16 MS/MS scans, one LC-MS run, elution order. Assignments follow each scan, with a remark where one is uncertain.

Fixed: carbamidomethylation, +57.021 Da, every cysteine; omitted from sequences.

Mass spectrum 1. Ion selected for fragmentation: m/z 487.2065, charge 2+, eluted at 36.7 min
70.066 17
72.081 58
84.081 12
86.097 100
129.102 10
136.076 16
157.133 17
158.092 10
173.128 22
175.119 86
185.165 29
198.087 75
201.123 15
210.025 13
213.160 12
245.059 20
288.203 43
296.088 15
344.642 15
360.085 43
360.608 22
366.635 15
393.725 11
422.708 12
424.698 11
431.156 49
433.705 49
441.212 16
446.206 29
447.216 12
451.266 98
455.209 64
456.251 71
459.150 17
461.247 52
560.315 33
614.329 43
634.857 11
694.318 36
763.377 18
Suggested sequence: D[-18.0106]M[+15.9949]DYYLR (0.70) / DM[+15.9949]D[-18.0106]YYLR (0.20)
Positional isomers that this scan does not fully resolve.
Precursor neutral mass: 972.398 Da
Identified fragments under the best match: immonium L/I (86.097) | immonium Y (136.076) | y1-NH3+ (158.092) | y1+ (175.119) | b2+ (245.059) | y2+ (288.203) | b3-CH4SO+ (296.088) | b3+ (360.085) | y3+ (451.266) | parent-CH4SO++ (455.209) | b4-CH4SO+ (459.150) | y4+ (614.329)

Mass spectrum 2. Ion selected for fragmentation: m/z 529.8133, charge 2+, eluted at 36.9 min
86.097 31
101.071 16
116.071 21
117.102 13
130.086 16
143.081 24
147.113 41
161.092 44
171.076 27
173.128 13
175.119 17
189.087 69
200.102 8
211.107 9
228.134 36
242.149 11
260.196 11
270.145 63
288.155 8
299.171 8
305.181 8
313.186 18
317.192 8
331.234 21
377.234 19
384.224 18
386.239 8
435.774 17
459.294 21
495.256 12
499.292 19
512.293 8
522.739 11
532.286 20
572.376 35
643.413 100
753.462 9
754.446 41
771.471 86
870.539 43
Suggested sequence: STVQAIQAIK (0.99)
Modifications: none; Calculated monoisotopic mass: 1057.6132 Da; Protein: Allophycocyanin beta chain (apcB, Q01952); Species: Synechocystis sp.; Precursor neutral mass: 1057.612 Da
Identified fragments: immonium L/I (86.097) | immonium Q (101.071) | y1-NH3+ (130.086) | y1+ (147.113) | a2+ (161.092) | b2-H2O+ (171.076) | b2+ (189.087) | internal-QA (200.102) | internal-VQ (228.134) | internal-IQ (242.149) | y2+ (260.196) | b3-H2O+ (270.145) | b3+ (288.155) | internal-VQA (299.171) | internal-QAI (313.186) | y3+ (331.234) | internal-AIQA (384.224) | y7++ (386.239) | y8++ (435.774) | y4+ (459.294) | y5+ (572.376) | y6+ (643.413) | y7-NH3+ (754.446) | y7+ (771.471) | y8+ (870.539)

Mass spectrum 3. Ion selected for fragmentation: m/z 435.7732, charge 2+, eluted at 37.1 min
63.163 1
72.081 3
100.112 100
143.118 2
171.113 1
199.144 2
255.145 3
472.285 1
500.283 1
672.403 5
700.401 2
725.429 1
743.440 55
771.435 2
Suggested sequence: ISVVSRIP (0.60)
Precursor neutral mass: 869.532 Da
Identified fragments: immonium V (72.081) | y4+ (472.285)

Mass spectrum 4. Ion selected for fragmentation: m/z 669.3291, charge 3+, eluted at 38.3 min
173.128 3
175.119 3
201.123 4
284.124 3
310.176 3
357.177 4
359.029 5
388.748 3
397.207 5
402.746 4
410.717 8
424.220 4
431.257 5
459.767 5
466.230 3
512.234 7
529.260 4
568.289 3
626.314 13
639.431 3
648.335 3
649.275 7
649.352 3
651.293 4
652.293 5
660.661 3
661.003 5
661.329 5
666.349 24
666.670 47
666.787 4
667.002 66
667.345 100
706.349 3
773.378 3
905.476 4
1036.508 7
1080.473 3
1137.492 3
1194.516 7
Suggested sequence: no reliable match
Precursor neutral mass: 2004.965 Da

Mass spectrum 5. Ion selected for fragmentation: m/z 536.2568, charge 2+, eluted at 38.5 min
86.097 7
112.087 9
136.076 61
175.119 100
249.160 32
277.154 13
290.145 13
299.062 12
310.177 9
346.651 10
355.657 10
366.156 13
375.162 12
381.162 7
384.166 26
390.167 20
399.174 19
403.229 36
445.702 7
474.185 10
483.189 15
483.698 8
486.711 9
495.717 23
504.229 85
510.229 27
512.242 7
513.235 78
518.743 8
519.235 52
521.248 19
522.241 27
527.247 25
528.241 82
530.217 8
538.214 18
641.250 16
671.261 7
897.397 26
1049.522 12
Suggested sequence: YLSPGELDR plus a sodium ion in place of a proton (+21.982 Da), site not determined (0.90)
Protein: Allophycocyanin alpha chain (apcA, Q01951); Species: Synechocystis sp.; Precursor neutral mass: 1070.499 Da
Identified fragments: immonium L/I (86.097) | immonium R-NH3 (112.087) | immonium Y (136.076) | y1+ (175.119) | a2+ (249.160) | b2+ (277.154) | y2+ (290.145) | y3+ (403.229) | parent-H2O++ (527.247) | b8+ (897.397)

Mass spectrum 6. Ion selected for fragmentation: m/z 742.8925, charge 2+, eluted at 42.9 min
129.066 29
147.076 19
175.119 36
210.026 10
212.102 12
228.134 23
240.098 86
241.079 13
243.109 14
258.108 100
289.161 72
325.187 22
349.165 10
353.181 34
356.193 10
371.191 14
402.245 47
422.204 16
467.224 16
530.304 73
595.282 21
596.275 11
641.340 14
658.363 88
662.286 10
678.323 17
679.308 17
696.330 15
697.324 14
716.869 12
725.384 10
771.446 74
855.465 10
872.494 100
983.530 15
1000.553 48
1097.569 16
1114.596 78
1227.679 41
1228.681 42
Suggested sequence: EQLNQTLQQINR (0.99)
Modifications: none; Calculated monoisotopic mass: 1483.7743 Da; Protein: Phycobilisome 32.1 kDa linker polypeptide, phycocyanin-associated, rod 1 (cpcC1, P73203); Species: Synechocystis sp.; Precursor neutral mass: 1483.770 Da
Identified fragments: y1+ (175.119) | internal-LN (228.134) | b2-H2O+ (240.098) | b2-NH3+ (241.079) | internal-NQ (243.109) | b2+ (258.108) | y2+ (289.161) | b3-H2O+ (353.181) | internal-QLN (356.193) | b3+ (371.191) | y3+ (402.245) | b4-H2O+ (467.224) | y4+ (530.304) | b5-H2O+ (595.282) | y5-NH3+ (641.340) | y5+ (658.363) | b6-H2O+ (696.330) | y6+ (771.446) | y7-NH3+ (855.465) | y7+ (872.494) | y8-NH3+ (983.530) | y8+ (1000.553) | y9-NH3+ (1097.569) | y9+ (1114.596) | y10+ (1227.679) | y10+ iso1 (1228.681)

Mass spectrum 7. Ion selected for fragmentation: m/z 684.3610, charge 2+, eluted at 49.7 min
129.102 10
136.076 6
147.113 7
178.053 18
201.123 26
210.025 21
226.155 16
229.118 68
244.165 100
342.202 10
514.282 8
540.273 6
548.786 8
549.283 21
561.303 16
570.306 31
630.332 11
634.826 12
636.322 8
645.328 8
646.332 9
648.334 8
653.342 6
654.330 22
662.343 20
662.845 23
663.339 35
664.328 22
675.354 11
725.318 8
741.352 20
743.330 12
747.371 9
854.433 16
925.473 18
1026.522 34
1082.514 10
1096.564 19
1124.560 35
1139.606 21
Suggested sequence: no reliable match
Precursor neutral mass: 1366.707 Da

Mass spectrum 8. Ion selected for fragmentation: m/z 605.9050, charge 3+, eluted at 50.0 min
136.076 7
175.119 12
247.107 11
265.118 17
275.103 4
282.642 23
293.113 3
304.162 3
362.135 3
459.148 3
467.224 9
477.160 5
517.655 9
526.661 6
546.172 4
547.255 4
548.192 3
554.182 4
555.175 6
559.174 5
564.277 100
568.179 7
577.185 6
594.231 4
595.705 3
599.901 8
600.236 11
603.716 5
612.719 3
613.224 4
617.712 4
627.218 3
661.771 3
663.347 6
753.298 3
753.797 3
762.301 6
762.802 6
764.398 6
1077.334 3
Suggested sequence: EYSDAFGEDTVPYER with a calcium ion in place of two protons (+37.947 Da) (unlocalised) (0.90)
Protein: Phycobiliprotein ApcE (apcE, Q55544); Species: Synechocystis sp.; Precursor neutral mass: 1814.693 Da
Identified fragments: immonium Y (136.076) | y1+ (175.119) | a2+ (265.118) | b2-H2O+ (275.103) | y4++ (282.642) | b2+ (293.113) | y2+ (304.162) | b3-H2O+ (362.135) | y3+ (467.224) | b4-H2O+ (477.160) | y4-NH3+ (547.255) | y4+ (564.277) | parent-H2O+++ (599.901) | parent-NH3+++ (600.236) | y5+ (663.347) | y13-H2O++ (753.298) | y13-H2O++ iso1 (753.797) | y13++ (762.301) | y13++ iso1 (762.802) | y6+ (764.398)

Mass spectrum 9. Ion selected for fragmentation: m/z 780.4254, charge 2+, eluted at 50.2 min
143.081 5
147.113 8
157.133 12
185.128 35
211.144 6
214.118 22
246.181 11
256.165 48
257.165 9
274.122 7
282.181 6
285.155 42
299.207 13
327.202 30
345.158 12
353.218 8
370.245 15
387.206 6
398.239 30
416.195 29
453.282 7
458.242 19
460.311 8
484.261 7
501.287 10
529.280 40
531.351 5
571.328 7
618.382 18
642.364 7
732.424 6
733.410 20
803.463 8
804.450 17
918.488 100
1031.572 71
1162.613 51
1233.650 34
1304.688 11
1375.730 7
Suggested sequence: IAAAAMINAN[+0.9840]SATIVK (0.80) / IAAAAMIN[+0.9840]ANSATIVK (0.15)
Positional isomers that this scan does not fully resolve.
Protein: Allophycocyanin subunit beta-18 (apcF, P74551); Species: Synechocystis sp.; Precursor neutral mass: 1558.836 Da
Identified fragments under the best match: internal-AA (143.081) | y1+ (147.113) | a2+ (157.133) | b2+ (185.128) | internal-AAA (214.118) | y2+ (246.181) | b3+ (256.165) | internal-AAM (274.122) | internal-AAAA (285.155) | a4+ (299.207) | b4+ (327.202) | internal-AAAM (345.158) | a5+ (370.245) | internal-AAMI (387.206) | b5+ (398.239) | y4+ (460.311) | a6+ (501.287) | b6+ (529.280) | y5+ (531.351) | y6+ (618.382) | b7+ (642.364) | y7+ (733.410) | y8+ (804.450) | y9+ (918.488) | y10+ (1031.572) | y11+ (1162.613) | y12+ (1233.650) | y13+ (1304.688) | y14+ (1375.730)

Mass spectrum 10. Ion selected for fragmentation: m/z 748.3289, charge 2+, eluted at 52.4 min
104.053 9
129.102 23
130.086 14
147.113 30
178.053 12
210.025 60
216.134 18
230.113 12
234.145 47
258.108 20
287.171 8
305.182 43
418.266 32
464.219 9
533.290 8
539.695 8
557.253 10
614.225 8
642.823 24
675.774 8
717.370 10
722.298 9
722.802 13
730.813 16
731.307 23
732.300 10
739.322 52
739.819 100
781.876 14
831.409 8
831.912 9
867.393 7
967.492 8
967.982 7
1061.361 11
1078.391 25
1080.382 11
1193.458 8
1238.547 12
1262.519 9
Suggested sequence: QEMNQYFDIASK, carrying a sodium ion in place of a proton (+21.982 Da) at an undetermined site (0.40)
Precursor neutral mass: 1494.643 Da
Identified fragments: immonium M (104.053) | y1-H2O+ (129.102) | y1-NH3+ (130.086) | y1+ (147.113) | y2-H2O+ (216.134) | a2+ (230.113) | y2+ (234.145) | b2+ (258.108) | y3-H2O+ (287.171) | y3+ (305.182) | y4+ (418.266) | b5-NH3+ (614.225) | parent-H2O++ (739.322) | parent-NH3++ (739.819) | b8-NH3+ (1061.361) | b8+ (1078.391) | y10+ (1238.547) | b10+ (1262.519)

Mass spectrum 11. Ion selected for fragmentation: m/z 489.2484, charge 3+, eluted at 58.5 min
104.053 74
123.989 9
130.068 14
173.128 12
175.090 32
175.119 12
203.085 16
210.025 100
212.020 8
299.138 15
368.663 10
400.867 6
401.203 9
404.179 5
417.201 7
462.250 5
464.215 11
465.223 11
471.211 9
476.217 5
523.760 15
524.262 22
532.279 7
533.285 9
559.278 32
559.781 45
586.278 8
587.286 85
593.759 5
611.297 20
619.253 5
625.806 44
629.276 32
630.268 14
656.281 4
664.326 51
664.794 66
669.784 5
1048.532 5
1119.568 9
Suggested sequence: SLGTPIEAVAQSVR with a calcium ion in place of two protons (+37.947 Da) (unlocalised) (0.30)
Precursor neutral mass: 1464.723 Da
Identified fragments: a2+ (173.128) | y1+ (175.119)

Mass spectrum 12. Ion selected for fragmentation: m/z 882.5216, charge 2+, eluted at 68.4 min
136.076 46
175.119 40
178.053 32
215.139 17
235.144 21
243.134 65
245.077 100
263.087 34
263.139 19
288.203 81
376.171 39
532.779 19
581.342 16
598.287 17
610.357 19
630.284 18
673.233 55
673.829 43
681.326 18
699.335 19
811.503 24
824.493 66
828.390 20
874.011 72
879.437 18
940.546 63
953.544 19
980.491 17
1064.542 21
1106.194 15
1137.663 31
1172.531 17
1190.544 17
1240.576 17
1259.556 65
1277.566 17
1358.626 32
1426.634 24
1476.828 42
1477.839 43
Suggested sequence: RLGIVAVDEAIPLELR (0.85)
Modifications: none; Calculated monoisotopic mass: 1763.0305 Da; Protein: Phycobilisome 32.1 kDa linker polypeptide, phycocyanin-associated, rod 2 (cpcC2, P73204); Species: Synechocystis sp.; Precursor neutral mass: 1763.029 Da
Identified fragments: y1+ (175.119) | y2+ (288.203) | y5-NH3+ (610.357) | y7+ (811.503) | b8+ (824.493) | parent-NH3++ (874.011) | y8+ (940.546) | b9+ (953.544) | b11+ (1137.663) | b14+ (1476.828) | b14+ iso1 (1477.839)

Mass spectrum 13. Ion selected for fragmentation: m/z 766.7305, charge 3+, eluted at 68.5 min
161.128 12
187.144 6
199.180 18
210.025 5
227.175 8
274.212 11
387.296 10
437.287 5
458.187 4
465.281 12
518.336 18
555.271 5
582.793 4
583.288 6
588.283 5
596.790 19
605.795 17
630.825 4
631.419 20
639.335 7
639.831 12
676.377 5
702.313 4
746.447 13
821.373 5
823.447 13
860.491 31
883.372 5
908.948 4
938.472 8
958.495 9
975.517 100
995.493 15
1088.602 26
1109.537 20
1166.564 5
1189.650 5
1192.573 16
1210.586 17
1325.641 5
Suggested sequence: unknown
Precursor neutral mass: 2297.170 Da

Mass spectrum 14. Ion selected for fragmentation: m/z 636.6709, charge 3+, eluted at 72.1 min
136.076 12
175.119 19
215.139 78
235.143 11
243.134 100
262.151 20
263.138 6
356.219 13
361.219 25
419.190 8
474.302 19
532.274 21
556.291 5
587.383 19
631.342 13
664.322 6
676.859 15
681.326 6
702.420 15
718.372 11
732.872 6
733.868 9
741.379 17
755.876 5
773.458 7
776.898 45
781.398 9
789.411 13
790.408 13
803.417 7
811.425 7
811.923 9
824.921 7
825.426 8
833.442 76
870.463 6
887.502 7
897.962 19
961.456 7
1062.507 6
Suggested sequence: not identified
Precursor neutral mass: 1906.991 Da

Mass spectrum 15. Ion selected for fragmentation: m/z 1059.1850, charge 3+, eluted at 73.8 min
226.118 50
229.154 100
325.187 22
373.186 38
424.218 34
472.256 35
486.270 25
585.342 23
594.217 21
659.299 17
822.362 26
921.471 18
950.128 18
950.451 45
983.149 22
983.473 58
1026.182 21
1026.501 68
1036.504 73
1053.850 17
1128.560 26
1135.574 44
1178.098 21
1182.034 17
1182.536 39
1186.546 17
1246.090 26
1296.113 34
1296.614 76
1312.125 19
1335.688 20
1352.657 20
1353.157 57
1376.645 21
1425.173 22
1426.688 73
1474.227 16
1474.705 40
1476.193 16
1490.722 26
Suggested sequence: VPQFITTFAQYDRPLPDQHVYGSGNDPL (0.90)
Modifications: none; Calculated monoisotopic mass: 3174.5411 Da; Protein: Phycobiliprotein ApcE (apcE, Q55544); Species: Synechocystis sp.; Precursor neutral mass: 3174.533 Da
Identified fragments: y2+ (229.154) | b3+ (325.187) | internal-PQF (373.186) | b4+ (472.256) | internal-PQFI (486.270) | b5+ (585.342) | y7+ (659.299) | y8+ (822.362) | y11+ (1186.546) | y23++ (1296.113) | y23++ iso1 (1296.614) | y24++ (1352.657) | y24++ iso1 (1353.157)

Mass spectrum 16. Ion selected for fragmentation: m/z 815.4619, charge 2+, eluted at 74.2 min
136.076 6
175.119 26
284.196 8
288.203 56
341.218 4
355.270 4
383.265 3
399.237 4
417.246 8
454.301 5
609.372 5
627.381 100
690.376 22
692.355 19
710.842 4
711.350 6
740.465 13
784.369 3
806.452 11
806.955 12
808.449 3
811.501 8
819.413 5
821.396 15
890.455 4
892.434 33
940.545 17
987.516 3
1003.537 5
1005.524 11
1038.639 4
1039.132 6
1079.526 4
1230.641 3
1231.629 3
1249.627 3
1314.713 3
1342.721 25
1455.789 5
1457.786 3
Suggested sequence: LGIVAVDEAIPLELR with a sodium ion in place of a proton (+21.982 Da); the site is not settled (0.90)
Protein: Phycobilisome 32.1 kDa linker polypeptide, phycocyanin-associated, rod 2 (cpcC2, P73204); Species: Synechocystis sp.; Precursor neutral mass: 1628.909 Da
Identified fragments: y1+ (175.119) | b3+ (284.196) | y2+ (288.203) | internal-GIVA (341.218) | a4+ (355.270) | b4+ (383.265) | y3-H2O+ (399.237) | y3+ (417.246) | b5+ (454.301) | y5-H2O+ (609.372) | y5+ (627.381) | b7+ (690.376) | y6+ (740.465) | parent-H2O++ (806.452) | parent-NH3++ (806.955) | y7+ (811.501) | b8+ (819.413) | b9+ (890.455) | y8+ (940.545) | b10+ (1003.537) | y11-NH3+ (1230.641) | b13+ (1342.721) | b14+ (1455.789)

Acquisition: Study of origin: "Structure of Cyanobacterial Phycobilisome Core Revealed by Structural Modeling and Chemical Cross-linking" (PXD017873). Species sampled: Synechocystis sp. PCC 6803 substr. GT-S. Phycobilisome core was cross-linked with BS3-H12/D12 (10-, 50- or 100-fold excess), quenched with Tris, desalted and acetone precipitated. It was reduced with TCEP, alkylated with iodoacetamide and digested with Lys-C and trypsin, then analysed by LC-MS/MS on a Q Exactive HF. Experimental condition: treatment: BS3 chemical cross-linking. Protein cleavage by trypsin. The instrument was Q Exactive HF.